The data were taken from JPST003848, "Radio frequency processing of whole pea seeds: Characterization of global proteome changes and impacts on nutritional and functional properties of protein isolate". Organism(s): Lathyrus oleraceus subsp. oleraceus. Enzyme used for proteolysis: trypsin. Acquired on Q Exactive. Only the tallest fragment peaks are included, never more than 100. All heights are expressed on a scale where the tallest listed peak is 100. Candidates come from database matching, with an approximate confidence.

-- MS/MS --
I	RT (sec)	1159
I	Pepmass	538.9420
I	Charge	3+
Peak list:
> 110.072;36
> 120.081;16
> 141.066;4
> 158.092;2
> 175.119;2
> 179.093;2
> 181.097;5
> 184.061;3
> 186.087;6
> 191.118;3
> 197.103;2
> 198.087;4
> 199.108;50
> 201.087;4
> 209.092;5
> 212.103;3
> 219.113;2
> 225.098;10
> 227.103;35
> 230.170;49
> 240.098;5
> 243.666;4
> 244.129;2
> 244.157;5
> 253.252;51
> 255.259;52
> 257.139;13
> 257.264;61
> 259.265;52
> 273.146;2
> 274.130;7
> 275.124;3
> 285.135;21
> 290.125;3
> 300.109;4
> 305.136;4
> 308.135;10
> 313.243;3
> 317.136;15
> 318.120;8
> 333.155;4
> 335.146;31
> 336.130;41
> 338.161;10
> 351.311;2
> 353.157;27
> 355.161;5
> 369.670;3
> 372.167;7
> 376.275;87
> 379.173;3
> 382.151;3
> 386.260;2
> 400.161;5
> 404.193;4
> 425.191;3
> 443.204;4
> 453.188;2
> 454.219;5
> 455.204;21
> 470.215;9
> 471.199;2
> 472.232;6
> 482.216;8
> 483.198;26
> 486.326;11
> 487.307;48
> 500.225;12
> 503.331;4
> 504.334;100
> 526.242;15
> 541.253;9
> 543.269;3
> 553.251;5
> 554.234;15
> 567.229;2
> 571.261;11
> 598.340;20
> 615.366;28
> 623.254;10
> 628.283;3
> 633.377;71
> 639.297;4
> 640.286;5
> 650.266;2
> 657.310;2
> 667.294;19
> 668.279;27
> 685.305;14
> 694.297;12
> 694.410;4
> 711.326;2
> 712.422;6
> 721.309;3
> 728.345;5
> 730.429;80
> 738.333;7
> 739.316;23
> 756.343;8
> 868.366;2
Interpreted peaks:
y1 +K[TMT6plex]: 376.275
y2 +Q: 504.334
y3 +E: 633.377
y4 +P: 730.429
b3 +QSH: 353.157
b4 +F: 500.225
b5 +A: 571.261
b6 +N: 685.305
b7 +A: 756.343
y2-18: 486.326
y2-17: 487.307
y2-17^2: 244.157
y3-18: 615.366
y4-18: 712.422
b2-18: 198.087
b3-18: 335.146
b3-17: 336.130
b4-18: 482.216
b4-17: 483.198
b5-18: 553.251
b5-17: 554.234
b6-18: 667.294
b6-17: 668.279
b7-18: 738.333
b7-17: 739.316
b7-18^2: 369.670
b8-17: 868.366
a4: 472.232
a5: 543.269
a6: 657.310
a7: 728.345
int. AN-28: 158.092
int. AN: 186.087
int. FA-28: 191.118
int. SH-28: 197.103
int. EP-28: 199.108
int. AE: 201.087
int. EP-18: 209.092
int. FA: 219.113
int. SH: 225.098
int. EP: 227.103
int. HF-28: 257.139
int. HF: 285.135
int. FAN: 333.155
int. PEQ: 355.161
int. SHF: 372.167
int. FANA: 404.193
int. SHFA: 443.204
int. HFAN: 470.215
immonium H: 110.072
immonium F: 120.081
whole tag: 230.170
Potential peptides:
  QSHFANAEPEQK[TMT6plex] [0.99]
Matched intensity: 69% | Backbone bonds with an ion: 9 of 11 | From protein: Convicilin (cvc, Q9M3X6) | Precursor neutral mass: 1613.804 Da